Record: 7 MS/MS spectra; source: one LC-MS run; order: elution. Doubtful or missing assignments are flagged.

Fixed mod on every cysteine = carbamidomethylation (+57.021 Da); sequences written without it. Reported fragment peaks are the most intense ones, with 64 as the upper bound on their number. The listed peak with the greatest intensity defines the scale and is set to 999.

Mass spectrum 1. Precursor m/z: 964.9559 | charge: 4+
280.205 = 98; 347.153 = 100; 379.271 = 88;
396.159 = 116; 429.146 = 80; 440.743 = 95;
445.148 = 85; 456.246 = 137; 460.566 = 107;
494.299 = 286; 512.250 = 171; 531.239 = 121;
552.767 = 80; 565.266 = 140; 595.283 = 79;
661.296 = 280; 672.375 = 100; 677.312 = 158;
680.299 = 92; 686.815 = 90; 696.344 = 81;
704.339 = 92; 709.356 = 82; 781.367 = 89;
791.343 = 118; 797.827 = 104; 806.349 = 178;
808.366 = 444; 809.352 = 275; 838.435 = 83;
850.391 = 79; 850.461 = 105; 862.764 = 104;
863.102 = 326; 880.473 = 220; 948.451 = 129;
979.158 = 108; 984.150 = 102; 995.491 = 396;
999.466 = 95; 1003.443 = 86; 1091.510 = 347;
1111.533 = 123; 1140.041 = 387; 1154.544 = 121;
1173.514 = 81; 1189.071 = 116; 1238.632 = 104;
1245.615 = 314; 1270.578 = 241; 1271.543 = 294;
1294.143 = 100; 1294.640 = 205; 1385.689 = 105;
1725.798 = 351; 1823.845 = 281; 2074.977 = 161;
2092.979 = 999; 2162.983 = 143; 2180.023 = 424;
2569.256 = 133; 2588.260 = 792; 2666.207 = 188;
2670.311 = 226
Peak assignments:
m/z 880.473: y7
m/z 440.743: y7 2+
m/z 995.491: y8 +D
m/z 677.312: y11 2+ +END
m/z 806.349: y13 2+ +EE
m/z 1823.845: y15 +VI
m/z 2092.979: y18 +PTA
m/z 2180.023: y19 +S
m/z 1140.041: y20 2+ +V
m/z 862.764: y23 3+ +PPL
m/z 661.296: b6
m/z 808.366: b7 +F
m/z 797.827: y13-NH3 2+
m/z 2074.977: y18-H2O
m/z 2162.983: y19-NH3
m/z 2569.256: y23-NH3
m/z 2670.311: y24-NH3
m/z 512.250: b5-H2O
m/z 791.343: b7-NH3
m/z 494.299: int(PPLVS)
m/z 863.102: y23 3+ isotope
Top candidate: SKNAEMFPS(+79.97)PTPPLVSPTAVIEEENDDSVREFSR selected as M+1
Probability: 40%
Next best: SKNAEMFPSPT(+79.97)PPLVSPTAVIEEENDDSVREFSR selected as M+1 40%; SKN(+0.98)AEMFPS(+79.97)PTPPLVSPTAVIEEENDDSVREFSR 10%

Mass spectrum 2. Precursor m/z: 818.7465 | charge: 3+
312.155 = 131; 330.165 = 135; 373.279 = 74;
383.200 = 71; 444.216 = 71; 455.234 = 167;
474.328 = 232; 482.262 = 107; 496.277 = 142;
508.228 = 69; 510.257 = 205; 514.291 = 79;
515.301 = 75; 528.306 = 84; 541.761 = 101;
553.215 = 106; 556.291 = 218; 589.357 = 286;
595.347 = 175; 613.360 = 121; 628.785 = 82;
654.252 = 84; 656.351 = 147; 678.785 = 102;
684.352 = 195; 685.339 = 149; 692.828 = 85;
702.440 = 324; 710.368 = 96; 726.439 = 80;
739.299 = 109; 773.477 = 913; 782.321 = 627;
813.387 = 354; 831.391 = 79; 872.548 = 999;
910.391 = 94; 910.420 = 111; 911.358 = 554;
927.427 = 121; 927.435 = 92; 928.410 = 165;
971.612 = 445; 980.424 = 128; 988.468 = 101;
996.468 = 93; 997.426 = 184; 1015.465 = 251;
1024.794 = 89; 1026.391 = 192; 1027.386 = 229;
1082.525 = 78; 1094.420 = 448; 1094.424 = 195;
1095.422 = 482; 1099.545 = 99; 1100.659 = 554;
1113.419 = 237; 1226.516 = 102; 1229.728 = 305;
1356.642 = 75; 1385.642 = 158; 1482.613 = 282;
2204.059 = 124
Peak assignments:
m/z 373.279: y3 +LLK
m/z 474.328: y4 +T
m/z 589.357: y5 +D
m/z 702.440: y6 +I
m/z 773.477: y7 +A
m/z 872.548: y8 +V
m/z 971.612: y9 +V
m/z 1100.659: y10 +E
m/z 553.215: b4
m/z 654.252: b5 +T
m/z 782.321: b6 +Q
m/z 911.358: b7 +E
m/z 1026.391: b8 +N(+0.98)
m/z 1113.419: b9 +S
m/z 1226.516: b10 +L
m/z 455.234: b4-H3PO4
m/z 556.291: b5-H3PO4
m/z 684.352: b6-H3PO4
m/z 813.387: b7-H3PO4
m/z 928.410: b8-H3PO4
m/z 1095.422: b9-H2O
m/z 508.228: b9-H3PO4 2+
m/z 1385.642: b12-H3PO4
m/z 312.155: int(IDT-H2O)
m/z 330.165: int(IDT)
m/z 1027.386: b8 isotope
Top candidate: RT(+79.97)QSTQEN(+0.98)SLQEVVAIDTLLK
Probability: 90%

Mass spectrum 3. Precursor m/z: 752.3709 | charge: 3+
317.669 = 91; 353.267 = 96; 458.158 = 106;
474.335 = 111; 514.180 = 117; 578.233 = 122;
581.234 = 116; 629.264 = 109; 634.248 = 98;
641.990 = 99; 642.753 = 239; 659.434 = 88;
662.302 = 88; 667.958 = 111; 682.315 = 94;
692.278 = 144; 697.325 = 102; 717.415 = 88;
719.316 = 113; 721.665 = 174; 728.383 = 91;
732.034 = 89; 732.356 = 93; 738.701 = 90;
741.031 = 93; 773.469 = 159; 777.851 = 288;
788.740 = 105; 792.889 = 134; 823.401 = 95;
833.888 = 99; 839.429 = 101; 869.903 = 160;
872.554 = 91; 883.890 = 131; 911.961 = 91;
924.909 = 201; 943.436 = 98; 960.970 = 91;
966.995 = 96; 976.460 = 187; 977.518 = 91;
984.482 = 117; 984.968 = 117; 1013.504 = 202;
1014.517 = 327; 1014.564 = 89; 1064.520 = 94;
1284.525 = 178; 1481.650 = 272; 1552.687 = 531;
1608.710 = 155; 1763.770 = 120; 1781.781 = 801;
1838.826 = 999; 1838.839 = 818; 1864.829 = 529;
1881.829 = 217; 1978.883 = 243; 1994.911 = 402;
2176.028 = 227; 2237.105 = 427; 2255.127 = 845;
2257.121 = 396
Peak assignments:
m/z 474.335: y4
m/z 773.469: y7 +AID
m/z 872.554: y8 +V
m/z 1013.504: y18 2+
m/z 1284.525: b11
m/z 1781.781: b16
m/z 960.970: y17-H2O 2+
m/z 1763.770: b16-H2O
m/z 1864.829: b17-H2O
m/z 1978.883: b18-NH3
m/z 2255.127: precursor
Top candidate: TQSTQENSLQEVVAIDTLLK with a calcium ion in place of two protons (+37.947 Da) (unlocalised)
Probability: 25%
Next best: anything else 75%

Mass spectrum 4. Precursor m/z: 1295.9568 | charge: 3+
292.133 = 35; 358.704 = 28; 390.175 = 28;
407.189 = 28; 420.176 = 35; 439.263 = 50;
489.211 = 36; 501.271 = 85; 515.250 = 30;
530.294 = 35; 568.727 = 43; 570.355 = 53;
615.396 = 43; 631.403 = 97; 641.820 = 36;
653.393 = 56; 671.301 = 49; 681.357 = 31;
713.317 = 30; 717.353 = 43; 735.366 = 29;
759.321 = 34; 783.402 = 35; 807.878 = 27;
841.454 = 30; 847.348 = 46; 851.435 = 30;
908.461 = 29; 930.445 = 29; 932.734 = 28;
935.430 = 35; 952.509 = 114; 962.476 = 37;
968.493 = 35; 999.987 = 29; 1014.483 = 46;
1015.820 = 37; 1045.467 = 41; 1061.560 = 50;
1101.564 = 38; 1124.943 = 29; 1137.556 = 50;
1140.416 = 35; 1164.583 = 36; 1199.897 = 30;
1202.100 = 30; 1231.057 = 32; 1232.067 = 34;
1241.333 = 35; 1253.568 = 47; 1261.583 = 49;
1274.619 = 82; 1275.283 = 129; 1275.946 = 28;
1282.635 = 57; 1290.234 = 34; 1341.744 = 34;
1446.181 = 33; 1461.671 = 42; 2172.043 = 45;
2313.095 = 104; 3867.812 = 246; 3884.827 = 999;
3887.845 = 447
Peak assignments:
m/z 952.509: y8
m/z 1282.635: y11 +TNN(+0.98)
m/z 641.820: y11 2+
m/z 930.445: y15 2+
m/z 1231.057: y20 2+
m/z 570.355: b5
m/z 962.476: b8 +TCM
m/z 1061.560: b9 +V
m/z 407.189: y3-NH3
m/z 439.263: b4-H2O
m/z 653.393: b6-H2O
m/z 3884.827: precursor
Top candidate: KQVTLTCMVTDFM(+15.99)PEDIYVEWTNN(+0.98)GKTELNYK selected as M+1
Probability: 50%
Next best: anything else 50%

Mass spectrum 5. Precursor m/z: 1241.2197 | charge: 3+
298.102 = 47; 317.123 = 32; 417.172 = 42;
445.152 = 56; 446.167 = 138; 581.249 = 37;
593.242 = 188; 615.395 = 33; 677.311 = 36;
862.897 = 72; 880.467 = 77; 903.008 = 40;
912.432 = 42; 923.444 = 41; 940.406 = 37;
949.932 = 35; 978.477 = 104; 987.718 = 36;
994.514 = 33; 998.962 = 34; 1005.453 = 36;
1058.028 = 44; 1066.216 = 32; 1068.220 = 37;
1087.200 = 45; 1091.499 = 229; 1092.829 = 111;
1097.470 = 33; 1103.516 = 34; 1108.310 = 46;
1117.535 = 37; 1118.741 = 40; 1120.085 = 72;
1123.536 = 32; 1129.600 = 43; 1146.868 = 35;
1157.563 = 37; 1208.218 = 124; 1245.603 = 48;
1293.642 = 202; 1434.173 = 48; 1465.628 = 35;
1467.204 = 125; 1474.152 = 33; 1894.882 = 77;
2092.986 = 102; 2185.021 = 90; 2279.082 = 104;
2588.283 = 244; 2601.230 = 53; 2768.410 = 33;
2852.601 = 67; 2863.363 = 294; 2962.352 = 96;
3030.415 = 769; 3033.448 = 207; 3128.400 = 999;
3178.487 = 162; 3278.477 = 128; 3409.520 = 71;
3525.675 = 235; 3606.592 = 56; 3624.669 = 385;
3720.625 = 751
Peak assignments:
m/z 880.467: y7
m/z 677.311: y11 2+
m/z 862.897: y14 2+ +IEE
m/z 912.432: y15 2+ +V
m/z 1894.882: y16 +A
m/z 2092.986: y18 +PT
m/z 2279.082: y20 +VS
m/z 1293.642: y23 2+ +PPL
m/z 3128.400: y27
m/z 3606.592: y31
m/z 446.167: b4
m/z 593.242: b5 +F
m/z 978.477: y8-NH3
m/z 1465.628: y12-NH3
m/z 1467.204: y26-H3PO4 2+
m/z 3030.415: y27-H3PO4
m/z 298.102: b3-NH3
m/z 1208.218: precursor-H3PO4 3+
m/z 3720.625: precursor
Top candidate: NAEMFPS(+79.97)PT(+79.97)PPLVSPTAVIEEENDDSVREFSR selected as M+1
Probability: 90%

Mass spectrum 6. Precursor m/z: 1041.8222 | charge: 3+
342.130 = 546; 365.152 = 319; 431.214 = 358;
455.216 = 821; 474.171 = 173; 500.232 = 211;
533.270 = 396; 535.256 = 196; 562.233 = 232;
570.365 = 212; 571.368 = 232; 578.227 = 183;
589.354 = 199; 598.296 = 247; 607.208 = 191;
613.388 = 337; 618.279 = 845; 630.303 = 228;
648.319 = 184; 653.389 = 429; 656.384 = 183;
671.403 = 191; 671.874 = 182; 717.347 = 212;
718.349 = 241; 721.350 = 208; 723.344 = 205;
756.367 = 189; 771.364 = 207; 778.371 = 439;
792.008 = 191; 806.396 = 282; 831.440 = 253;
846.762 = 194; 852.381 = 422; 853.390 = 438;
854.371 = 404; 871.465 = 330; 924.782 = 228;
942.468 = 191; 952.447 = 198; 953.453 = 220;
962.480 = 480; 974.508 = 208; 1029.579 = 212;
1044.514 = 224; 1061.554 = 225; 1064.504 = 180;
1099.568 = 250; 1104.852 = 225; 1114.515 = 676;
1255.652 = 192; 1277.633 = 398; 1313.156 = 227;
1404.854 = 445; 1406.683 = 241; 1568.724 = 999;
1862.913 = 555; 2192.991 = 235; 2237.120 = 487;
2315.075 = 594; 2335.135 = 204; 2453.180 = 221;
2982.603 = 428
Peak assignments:
m/z 533.270: y5
m/z 723.344: y6 +W(+3.99)
m/z 852.381: y7 +E
m/z 1114.515: y9 +YV
m/z 1568.724: y13
m/z 570.365: b5
m/z 671.403: b6 +T
m/z 831.440: b7 +C
m/z 962.480: b8 +M
m/z 1061.554: b9 +V
m/z 1277.633: b11 +TD
m/z 778.371: b13 2+ +FM
m/z 653.389: b6-H2O
m/z 1044.514: b9-NH3
m/z 630.303: b11-H2O 2+
m/z 1406.683: b12-H2O
m/z 342.130: int(PED)
m/z 455.216: int(PEDI)
m/z 618.279: int(PEDIY)
m/z 717.347: int(PEDIYV)
m/z 853.390: y7 isotope
Top candidate: KQVTLTCMVTDFMPEDIYVEW(+3.99)TNNGK
Probability: 40%
Next best: anything else 60%

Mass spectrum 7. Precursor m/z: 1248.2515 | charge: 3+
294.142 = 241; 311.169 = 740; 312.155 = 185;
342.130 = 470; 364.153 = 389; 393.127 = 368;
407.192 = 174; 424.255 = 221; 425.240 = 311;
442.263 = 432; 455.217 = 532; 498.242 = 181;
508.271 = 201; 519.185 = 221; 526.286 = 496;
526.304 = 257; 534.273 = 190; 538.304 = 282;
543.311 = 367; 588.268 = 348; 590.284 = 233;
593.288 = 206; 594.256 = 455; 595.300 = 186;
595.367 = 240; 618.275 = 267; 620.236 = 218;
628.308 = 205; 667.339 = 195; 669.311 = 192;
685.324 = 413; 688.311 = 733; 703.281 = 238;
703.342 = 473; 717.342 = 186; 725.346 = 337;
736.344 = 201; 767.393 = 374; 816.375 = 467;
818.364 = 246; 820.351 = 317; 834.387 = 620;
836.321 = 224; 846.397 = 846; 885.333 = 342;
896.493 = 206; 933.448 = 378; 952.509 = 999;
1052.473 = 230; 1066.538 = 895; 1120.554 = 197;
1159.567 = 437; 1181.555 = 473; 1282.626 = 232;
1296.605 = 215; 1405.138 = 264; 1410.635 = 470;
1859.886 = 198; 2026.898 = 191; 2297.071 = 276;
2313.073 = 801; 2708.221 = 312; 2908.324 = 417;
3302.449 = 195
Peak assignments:
m/z 767.393: y6
m/z 952.509: y8 +GK
m/z 534.273: y9 2+ +N(+0.98)
m/z 1282.626: y11 +TN
m/z 1859.886: y15
m/z 442.263: b4
m/z 543.311: b5 +T
m/z 703.342: b6 +C
m/z 834.387: b7 +M
m/z 933.448: b8 +V
m/z 1296.605: b11 +TDF
m/z 407.192: y3-NH3
m/z 2297.071: y19-NH3
m/z 311.169: b3-H2O
m/z 312.155: b3-NH3
m/z 424.255: b4-H2O
m/z 425.240: b4-NH3
m/z 526.286: b5-NH3
m/z 685.324: b6-H2O
m/z 816.375: b7-H2O
m/z 2026.898: b17-H2O
m/z 342.130: int(PED)
m/z 364.153: int(TDF)
m/z 393.127: int(TCM)
m/z 455.217: int(PEDI)
m/z 618.275: int(PEDIY)
m/z 717.342: int(PEDIYV)
Top candidate: QVTLTCMVTDFMPEDIYVEWTNN(+0.98)GKTELNYK selected as M+2
Probability: 60%
Next best: QVTLTCMVTDFMPEDIYVEWTN(+0.98)NGKTELNYK selected as M+2 30%; anything else 10%

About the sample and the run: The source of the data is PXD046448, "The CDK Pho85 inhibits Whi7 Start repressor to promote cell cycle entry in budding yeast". Source organism: Saccharomyces cerevisiae. The sample was digested using trypsin.